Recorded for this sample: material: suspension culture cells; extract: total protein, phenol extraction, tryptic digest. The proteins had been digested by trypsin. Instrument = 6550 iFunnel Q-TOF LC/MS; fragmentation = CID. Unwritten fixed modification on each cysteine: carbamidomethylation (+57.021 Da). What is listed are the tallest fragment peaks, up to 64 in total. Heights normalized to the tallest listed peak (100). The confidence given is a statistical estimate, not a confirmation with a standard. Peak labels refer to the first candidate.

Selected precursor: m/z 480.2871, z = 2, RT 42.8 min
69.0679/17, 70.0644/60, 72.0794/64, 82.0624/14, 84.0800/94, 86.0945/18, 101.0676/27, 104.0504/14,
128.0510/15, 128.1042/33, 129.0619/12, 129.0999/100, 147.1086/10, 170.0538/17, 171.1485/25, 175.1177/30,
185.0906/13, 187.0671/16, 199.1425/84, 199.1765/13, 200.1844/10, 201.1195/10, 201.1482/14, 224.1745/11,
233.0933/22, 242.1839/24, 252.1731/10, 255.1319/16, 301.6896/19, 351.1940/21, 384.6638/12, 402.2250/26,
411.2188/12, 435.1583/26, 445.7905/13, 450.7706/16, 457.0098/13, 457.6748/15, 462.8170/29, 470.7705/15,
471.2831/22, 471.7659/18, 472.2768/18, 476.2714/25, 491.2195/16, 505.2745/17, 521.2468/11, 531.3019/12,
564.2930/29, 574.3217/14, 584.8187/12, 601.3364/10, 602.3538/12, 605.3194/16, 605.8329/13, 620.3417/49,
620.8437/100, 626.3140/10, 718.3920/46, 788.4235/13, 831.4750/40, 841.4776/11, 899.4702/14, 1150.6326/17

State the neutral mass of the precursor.
The expression (m/z − 1.00728) × 2 evaluates to 958.560 Da.

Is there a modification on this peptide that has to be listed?
Nope.

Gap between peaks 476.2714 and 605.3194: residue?
The spacing comes out at 129.0480. That corresponds to glutamate (E), residue mass 129.0426.

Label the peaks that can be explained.
84.0800	immonium K-NH3
86.0945	immonium L/I
104.0504	immonium M
175.1177	y1
224.1745	b2-H2O
242.1839	b2
471.2831	precursor-H2O^2
476.2714	y4
605.3194	y5
718.3920	y6
831.4750	y7

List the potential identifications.
KLLEMIGR
P(correct): 99%
Competing matches: nothing close